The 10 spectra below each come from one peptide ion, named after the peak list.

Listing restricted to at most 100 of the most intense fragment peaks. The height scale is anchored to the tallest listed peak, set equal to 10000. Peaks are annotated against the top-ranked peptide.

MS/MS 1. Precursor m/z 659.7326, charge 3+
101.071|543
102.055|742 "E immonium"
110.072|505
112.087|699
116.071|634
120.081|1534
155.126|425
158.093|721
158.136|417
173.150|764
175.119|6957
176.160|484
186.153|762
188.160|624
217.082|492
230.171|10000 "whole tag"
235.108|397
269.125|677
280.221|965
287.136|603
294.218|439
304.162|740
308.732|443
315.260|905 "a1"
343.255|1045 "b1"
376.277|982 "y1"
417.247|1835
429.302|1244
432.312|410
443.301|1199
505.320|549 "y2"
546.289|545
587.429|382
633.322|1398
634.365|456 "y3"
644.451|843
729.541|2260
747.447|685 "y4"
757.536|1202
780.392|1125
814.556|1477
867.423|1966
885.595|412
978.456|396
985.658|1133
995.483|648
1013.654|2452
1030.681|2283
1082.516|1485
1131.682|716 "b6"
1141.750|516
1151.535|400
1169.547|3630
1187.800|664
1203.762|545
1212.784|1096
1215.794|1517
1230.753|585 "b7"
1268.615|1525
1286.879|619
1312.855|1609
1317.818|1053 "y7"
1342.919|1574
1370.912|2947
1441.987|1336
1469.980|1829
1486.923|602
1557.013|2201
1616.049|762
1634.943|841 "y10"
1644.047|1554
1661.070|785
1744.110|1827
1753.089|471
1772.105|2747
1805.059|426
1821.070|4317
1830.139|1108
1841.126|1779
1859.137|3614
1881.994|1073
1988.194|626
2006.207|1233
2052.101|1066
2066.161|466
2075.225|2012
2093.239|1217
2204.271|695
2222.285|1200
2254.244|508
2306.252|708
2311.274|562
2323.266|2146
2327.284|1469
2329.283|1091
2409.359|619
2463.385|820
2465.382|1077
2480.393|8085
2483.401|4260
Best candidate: (tmt)-ITTDNK(tmt)VIEEK(tmt) 0.90
PTMs: a TMT 6/10/11-plex tag on the N-terminus, a TMT 6/10/11-plex tag on K6 and a TMT 6/10/11-plex tag on K11
Matched intensity: 14%
From protein: A-kinase anchor protein 9 (AKAP9, Q99996)
Position in protein: 2310-2320
Species: Homo sapiens
Residues the ladder does not order: T2-D4, N5-K6

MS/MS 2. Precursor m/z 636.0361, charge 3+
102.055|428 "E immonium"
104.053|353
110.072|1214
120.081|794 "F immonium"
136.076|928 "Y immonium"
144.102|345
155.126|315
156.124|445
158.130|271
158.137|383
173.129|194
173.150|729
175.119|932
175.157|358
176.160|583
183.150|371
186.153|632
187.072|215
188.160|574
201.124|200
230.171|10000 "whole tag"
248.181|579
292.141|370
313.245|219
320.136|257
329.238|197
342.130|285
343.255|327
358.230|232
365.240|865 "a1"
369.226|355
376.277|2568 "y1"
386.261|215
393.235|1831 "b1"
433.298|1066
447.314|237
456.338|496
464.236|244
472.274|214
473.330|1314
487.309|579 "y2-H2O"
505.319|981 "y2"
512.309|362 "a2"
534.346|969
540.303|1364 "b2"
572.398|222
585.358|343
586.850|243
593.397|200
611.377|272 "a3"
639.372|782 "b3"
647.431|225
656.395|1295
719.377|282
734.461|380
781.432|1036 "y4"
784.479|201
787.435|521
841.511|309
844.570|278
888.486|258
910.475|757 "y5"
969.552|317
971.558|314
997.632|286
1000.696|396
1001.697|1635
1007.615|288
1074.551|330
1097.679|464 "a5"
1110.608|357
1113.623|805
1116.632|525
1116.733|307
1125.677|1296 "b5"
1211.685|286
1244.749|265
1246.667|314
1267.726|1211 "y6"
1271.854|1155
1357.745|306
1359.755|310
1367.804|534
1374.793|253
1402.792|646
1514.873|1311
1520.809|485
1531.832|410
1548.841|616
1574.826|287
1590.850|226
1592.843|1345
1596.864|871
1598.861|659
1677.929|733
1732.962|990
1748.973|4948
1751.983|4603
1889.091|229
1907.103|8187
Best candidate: (tmt)-YFVK(tmt)EFEEK(tmt) 0.99
PTMs: a TMT 6/10/11-plex tag on the N-terminus, a TMT 6/10/11-plex tag on K4 and a TMT 6/10/11-plex tag on K9
Matched intensity: 32%
From protein: Biogenesis of lysosome-related organelles complex 1 subunit 5 (BLOC1S5, Q8TDH9)
Position in protein: 59-67
Species: Homo sapiens
Residues the ladder does not order: F6-E7

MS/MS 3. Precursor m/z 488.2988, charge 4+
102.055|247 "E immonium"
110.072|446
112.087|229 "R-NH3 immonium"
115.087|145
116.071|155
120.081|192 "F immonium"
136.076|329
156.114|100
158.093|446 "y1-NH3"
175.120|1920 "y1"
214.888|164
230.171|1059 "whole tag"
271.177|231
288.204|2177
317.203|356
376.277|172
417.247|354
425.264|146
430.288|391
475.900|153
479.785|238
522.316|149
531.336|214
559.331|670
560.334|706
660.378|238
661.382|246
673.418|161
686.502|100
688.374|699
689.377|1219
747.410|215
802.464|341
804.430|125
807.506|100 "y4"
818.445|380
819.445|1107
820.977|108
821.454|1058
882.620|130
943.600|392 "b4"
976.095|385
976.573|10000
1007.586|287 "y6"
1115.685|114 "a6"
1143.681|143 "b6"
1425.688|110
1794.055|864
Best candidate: (tmt)-QK(tmt)LDAEFQK(tmt)R 0.90
PTMs: a TMT 6/10/11-plex tag on the N-terminus, a TMT 6/10/11-plex tag on K2 and a TMT 6/10/11-plex tag on K9
Matched intensity: 17%
From protein: PRKR-interacting protein 1 (PRKRIP1, Q9H875)
Position in protein: 103-112
Species: Homo sapiens
Residues the ladder does not order: Q1-D4, A5-E6, F7-K9

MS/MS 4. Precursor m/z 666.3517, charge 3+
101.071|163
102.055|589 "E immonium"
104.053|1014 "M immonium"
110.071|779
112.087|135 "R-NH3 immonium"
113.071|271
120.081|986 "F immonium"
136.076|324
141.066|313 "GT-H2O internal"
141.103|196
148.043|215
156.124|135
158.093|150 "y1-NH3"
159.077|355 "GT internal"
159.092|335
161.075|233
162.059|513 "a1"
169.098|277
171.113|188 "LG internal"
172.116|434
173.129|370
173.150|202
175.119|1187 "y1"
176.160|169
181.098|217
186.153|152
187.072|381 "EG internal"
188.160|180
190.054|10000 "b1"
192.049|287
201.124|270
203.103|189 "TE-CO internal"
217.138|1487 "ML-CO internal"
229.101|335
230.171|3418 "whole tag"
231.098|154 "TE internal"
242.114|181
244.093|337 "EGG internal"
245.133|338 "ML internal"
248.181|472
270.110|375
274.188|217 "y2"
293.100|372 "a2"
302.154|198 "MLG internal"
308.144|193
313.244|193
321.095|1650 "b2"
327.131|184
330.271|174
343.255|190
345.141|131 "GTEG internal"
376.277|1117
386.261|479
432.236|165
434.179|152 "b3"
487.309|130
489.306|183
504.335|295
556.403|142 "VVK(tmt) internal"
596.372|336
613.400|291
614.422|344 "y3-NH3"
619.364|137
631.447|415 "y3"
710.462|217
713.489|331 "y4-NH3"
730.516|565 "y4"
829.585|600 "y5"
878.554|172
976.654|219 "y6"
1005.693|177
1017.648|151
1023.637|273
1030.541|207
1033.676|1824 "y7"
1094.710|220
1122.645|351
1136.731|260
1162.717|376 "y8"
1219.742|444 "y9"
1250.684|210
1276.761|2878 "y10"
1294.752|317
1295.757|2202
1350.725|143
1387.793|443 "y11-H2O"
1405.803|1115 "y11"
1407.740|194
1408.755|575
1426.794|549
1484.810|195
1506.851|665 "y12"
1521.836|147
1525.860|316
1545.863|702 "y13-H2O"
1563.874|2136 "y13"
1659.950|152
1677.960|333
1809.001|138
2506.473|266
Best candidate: (ac)-M(ox)MLGTEGGEGFVVK(tmt)VR 0.95; or (ac)-MM(ox)LGTEGGEGFVVK(tmt)VR 0.05
The fragments leave the site open.
PTMs: acetylation on the N-terminus, oxidation on M1 and a TMT 6/10/11-plex tag on K14
Matched intensity: 67%
From protein: Heterogeneous nuclear ribonucleoprotein H (HNRNPH1, P31943)
Position in protein: 1-16
Species: Homo sapiens
Residues the ladder does not order: none

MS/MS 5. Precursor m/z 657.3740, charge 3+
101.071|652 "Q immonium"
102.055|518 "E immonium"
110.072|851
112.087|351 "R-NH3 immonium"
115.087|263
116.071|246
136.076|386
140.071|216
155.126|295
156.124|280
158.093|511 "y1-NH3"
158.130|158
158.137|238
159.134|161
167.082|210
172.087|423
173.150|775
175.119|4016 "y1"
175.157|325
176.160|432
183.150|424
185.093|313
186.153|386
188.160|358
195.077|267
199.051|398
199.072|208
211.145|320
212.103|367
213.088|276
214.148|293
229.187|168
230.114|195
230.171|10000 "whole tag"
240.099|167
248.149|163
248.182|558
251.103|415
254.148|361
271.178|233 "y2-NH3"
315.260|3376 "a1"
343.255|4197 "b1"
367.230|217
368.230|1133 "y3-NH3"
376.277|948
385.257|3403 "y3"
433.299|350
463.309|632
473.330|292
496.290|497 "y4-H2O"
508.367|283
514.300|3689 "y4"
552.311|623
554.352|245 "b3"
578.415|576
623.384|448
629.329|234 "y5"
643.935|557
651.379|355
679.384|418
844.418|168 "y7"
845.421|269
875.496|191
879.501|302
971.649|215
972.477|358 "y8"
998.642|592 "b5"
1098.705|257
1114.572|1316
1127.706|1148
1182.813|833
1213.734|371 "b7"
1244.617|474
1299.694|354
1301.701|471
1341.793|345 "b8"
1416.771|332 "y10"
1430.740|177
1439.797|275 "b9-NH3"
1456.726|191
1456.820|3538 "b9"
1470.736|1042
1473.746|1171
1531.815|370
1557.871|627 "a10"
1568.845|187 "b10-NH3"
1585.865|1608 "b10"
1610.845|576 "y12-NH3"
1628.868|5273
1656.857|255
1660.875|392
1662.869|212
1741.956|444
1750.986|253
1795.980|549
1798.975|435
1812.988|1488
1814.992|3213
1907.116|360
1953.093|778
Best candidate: (tmt)-LPNSK(tmt)QSQDEPLR 0.99
PTMs: a TMT 6/10/11-plex tag on the N-terminus and a TMT 6/10/11-plex tag on K5
Matched intensity: 52%
From protein: TAR DNA-binding protein 43 (TARDBP, Q13148)
Position in protein: 177-189
Species: Homo sapiens
Residues the ladder does not order: P2-N3, S4-K5, P11-L12

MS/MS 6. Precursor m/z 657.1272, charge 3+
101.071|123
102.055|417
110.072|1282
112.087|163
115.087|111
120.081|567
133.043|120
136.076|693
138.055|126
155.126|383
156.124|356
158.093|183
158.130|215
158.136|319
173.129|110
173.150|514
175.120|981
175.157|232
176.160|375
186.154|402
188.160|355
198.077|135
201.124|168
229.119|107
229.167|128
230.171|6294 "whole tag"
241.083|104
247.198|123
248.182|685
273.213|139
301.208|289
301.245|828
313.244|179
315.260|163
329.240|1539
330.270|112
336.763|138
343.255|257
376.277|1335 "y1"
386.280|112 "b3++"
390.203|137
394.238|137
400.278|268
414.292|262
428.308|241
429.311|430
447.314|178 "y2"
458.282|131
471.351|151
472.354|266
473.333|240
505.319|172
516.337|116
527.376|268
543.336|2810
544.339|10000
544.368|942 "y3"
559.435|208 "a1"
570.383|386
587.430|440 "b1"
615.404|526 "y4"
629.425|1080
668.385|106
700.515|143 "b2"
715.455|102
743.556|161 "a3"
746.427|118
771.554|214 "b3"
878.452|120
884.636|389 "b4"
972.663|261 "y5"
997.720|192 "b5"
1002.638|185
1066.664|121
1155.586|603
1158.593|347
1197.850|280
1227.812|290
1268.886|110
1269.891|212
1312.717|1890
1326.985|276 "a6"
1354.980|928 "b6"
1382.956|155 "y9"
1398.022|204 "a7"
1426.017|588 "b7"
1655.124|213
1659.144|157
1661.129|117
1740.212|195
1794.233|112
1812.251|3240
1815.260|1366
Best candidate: (tmt)-K(tmt)LALLK(tmt)APAK(tmt) 0.90
PTMs: a TMT 6/10/11-plex tag on the N-terminus, a TMT 6/10/11-plex tag on K1, a TMT 6/10/11-plex tag on K6 and a TMT 6/10/11-plex tag on K10
Matched intensity: 25%
From protein: Leydig cell tumor 10 kDa protein homolog (C19orf53, Q9UNZ5)
Position in protein: 76-85
Species: Homo sapiens
Residues the ladder does not order: none

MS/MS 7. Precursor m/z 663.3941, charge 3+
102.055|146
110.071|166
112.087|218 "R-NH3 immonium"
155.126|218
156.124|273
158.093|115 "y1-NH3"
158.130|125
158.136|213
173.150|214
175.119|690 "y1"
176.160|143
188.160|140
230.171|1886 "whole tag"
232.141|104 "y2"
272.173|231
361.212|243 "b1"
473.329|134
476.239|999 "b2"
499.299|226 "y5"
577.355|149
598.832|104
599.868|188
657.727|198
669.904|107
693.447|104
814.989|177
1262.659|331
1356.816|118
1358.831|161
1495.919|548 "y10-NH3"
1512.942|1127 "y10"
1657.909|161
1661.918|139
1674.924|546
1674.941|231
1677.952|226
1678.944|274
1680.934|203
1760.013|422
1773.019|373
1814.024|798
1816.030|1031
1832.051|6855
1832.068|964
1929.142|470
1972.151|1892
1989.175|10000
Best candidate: (tmt)-MDQGNK(tmt)K(tmt)GPLGR 0.90
PTMs: a TMT 6/10/11-plex tag on the N-terminus, a TMT 6/10/11-plex tag on K6 and a TMT 6/10/11-plex tag on K7
Matched intensity: 18%
From protein: Protein Red (IK, Q13123)
Position in protein: 469-480
Species: Homo sapiens
Residues the ladder does not order: Q3-K7, G8-L10

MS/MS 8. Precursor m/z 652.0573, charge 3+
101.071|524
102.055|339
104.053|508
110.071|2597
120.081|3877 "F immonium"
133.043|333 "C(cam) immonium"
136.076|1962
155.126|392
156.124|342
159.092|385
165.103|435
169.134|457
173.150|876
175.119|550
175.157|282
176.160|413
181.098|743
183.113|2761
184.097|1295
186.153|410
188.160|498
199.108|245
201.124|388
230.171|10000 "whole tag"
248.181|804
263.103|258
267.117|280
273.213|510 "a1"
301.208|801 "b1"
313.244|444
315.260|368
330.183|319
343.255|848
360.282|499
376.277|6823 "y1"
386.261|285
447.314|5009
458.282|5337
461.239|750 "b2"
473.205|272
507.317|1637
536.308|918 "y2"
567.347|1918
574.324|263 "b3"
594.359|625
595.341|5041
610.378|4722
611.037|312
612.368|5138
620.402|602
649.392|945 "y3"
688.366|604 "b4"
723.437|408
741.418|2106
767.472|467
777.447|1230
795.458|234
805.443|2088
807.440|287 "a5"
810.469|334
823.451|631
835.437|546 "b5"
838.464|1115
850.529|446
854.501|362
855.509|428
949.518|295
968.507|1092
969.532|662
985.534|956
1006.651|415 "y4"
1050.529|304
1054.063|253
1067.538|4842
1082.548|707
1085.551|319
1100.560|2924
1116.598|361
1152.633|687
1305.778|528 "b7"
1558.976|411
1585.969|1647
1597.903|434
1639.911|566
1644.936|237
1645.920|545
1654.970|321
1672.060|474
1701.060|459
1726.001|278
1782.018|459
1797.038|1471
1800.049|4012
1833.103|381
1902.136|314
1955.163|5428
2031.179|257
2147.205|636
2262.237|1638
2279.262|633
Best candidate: (tmt)-AC(cam)LNFLK(tmt)LC(cam)K(tmt) 0.90
PTMs: a TMT 6/10/11-plex tag on the N-terminus, carbamidomethylation on C2, a TMT 6/10/11-plex tag on K7, carbamidomethylation on C9 and a TMT 6/10/11-plex tag on K10
Matched intensity: 23%
From protein: Peptidyl-prolyl cis-trans isomerase-like 4 (PPIL4, Q8WUA2)
Position in protein: 24-33
Species: Homo sapiens
Residues the ladder does not order: none

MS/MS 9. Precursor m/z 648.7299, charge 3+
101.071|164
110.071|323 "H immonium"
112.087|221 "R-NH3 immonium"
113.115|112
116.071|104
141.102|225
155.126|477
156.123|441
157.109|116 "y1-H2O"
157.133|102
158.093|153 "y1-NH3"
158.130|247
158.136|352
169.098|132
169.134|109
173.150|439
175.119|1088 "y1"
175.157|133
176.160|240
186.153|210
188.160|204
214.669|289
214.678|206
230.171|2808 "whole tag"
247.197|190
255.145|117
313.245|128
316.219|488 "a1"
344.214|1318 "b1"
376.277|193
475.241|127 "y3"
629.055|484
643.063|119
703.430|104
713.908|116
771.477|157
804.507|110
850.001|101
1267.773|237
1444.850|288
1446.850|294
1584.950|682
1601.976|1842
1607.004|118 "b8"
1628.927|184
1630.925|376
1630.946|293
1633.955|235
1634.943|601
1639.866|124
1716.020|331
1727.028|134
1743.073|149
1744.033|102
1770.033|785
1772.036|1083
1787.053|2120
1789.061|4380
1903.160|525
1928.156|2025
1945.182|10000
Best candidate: (tmt)-NPVTNK(tmt)K(tmt)HYR 0.90
PTMs: a TMT 6/10/11-plex tag on the N-terminus, a TMT 6/10/11-plex tag on K6 and a TMT 6/10/11-plex tag on K7
Matched intensity: 17%
From protein: U2 small nuclear ribonucleoprotein A' (SNRPA1, P09661)
Position in protein: 123-132
Species: Homo sapiens
Residues the ladder does not order: P2-K7

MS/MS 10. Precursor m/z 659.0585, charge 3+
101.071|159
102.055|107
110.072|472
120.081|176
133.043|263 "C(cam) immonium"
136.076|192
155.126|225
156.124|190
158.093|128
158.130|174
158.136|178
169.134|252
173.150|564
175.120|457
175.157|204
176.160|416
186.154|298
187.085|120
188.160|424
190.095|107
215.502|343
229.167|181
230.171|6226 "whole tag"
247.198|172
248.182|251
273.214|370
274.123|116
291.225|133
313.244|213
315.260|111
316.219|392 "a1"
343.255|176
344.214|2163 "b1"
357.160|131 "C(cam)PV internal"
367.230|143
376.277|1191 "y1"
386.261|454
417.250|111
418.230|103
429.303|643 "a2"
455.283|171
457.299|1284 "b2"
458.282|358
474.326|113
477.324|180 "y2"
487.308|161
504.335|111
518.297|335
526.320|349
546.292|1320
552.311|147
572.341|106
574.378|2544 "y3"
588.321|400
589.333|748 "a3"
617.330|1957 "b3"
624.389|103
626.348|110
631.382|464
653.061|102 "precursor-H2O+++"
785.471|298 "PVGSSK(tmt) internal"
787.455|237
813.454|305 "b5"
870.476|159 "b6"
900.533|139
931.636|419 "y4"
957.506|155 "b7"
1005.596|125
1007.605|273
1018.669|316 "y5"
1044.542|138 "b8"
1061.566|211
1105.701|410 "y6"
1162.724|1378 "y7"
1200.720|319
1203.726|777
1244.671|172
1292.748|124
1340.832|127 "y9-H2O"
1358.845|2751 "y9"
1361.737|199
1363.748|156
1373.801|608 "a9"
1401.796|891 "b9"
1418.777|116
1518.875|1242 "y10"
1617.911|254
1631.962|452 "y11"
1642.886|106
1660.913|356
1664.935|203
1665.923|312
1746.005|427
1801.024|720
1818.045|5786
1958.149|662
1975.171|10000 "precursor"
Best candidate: (tmt)-NLC(cam)PVGSSK(tmt)PTK(tmt) 0.99
PTMs: a TMT 6/10/11-plex tag on the N-terminus, carbamidomethylation on C3, a TMT 6/10/11-plex tag on K9 and a TMT 6/10/11-plex tag on K12
Matched intensity: 61%
From protein: Protein strawberry notch homolog 1 (SBNO1, A3KN83)
Position in protein: 443-454
Species: Homo sapiens
Residues the ladder does not order: P4-V5

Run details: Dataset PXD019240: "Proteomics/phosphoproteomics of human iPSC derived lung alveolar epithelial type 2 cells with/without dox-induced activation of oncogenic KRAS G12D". Source species: Homo sapiens. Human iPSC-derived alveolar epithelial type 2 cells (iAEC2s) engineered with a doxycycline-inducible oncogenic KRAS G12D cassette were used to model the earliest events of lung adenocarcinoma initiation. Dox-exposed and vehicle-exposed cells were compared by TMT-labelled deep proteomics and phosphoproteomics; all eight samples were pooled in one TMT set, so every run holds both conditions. The protein sample was treated with trypsin for digestion. Measured on Q Exactive HF-X. These are deconvoluted peaks, so an ion of higher charge, the precursor included, can appear at its 1+ m/z.